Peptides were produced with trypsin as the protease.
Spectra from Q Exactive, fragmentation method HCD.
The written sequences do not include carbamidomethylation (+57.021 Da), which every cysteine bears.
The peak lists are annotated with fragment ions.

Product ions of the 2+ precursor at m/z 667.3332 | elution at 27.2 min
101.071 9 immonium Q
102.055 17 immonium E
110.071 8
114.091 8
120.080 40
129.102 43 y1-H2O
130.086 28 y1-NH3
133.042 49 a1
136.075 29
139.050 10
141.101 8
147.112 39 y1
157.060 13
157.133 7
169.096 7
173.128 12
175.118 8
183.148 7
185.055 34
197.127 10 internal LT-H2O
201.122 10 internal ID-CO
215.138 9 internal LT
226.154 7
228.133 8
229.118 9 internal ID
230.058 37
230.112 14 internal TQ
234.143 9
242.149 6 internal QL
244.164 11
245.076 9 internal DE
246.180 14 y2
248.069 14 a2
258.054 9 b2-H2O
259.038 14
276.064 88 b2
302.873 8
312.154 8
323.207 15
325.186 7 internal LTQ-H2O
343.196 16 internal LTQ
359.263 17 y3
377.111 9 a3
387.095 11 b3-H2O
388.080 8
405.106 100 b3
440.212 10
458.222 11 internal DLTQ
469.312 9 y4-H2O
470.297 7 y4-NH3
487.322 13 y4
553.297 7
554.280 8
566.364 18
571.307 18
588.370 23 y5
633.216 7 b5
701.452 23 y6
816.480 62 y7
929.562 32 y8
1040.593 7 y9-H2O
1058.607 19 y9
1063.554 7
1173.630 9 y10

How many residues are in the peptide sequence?
11 residues long.

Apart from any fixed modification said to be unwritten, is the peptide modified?
No modification to report.

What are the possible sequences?
CDEIDLTQLVK (99%)

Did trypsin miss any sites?
None.